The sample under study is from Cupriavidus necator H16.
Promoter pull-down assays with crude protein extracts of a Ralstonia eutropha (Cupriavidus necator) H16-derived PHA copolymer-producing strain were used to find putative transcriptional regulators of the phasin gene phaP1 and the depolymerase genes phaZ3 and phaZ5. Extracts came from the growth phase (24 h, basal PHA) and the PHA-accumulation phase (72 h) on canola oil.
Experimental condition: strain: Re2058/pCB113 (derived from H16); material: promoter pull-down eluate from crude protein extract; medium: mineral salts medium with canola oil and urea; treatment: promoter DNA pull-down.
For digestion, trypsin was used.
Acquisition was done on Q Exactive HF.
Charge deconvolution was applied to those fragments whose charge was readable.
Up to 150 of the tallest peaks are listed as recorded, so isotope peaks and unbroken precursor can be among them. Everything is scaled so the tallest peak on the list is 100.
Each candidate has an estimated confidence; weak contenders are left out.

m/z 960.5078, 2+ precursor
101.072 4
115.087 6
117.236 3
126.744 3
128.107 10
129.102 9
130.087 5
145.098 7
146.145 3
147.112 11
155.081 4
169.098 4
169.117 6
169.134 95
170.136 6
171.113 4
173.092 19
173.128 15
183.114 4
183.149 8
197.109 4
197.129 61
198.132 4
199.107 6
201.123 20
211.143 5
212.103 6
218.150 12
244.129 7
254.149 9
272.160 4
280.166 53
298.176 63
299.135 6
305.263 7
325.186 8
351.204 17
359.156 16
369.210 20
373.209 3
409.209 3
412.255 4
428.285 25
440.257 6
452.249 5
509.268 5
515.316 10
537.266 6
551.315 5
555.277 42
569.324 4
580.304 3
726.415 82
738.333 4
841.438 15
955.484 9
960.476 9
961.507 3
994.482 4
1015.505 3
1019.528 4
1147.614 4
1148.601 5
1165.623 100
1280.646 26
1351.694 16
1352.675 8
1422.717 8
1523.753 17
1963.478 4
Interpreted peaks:
y11: 1165.623
int PV-CO: 169.134
y7: 726.415
b3: 298.176
int PV: 197.129
b3-H2O: 280.166
int PVTAAD: 555.277
y12: 1280.646
y4: 428.285
b2: 201.123
int PVTA: 369.210
int TA: 173.092
y15: 1523.753
y13: 1351.694
int TAAD: 359.156
y8: 841.438
a2: 173.128
y2: 218.150
y1: 147.112
y5: 515.316
y1-H2O: 129.102
y9: 955.484
int VTA-H2O: 254.149
int PLN: 325.186
y14: 1422.717
int PL-CO: 183.149
int TAA: 244.129
int TA-CO: 145.098
int TP: 199.107
int PLNDP: 537.266
int PN: 212.103
int PNS: 299.135
int PV-CO isotope: 170.136
b6-H2O: 551.315
int PL: 211.143
int PNSPL: 509.268
y1-NH3: 130.087
y11-NH3: 1148.601
b6: 569.324
int VTA: 272.160
b2-H2O: 183.114
int TA-H2O: 155.081
int PV isotope: 198.132
int TP-CO: 171.113
y11-H2O: 1147.614
int PNSPLA: 580.304
Match: VTPVTAADPLNDPNSPLAK
Confidence in the match: confident, 99%
Chemical formula: C84H138N22O29; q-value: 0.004; Protein's organism: Cupriavidus necator; Measured neutral mass: 1919.001 Da; Specificity: one end was not made by the enzyme; Stretches of unproven order: V1-T2, P9-L10, P13-N14, P16-L17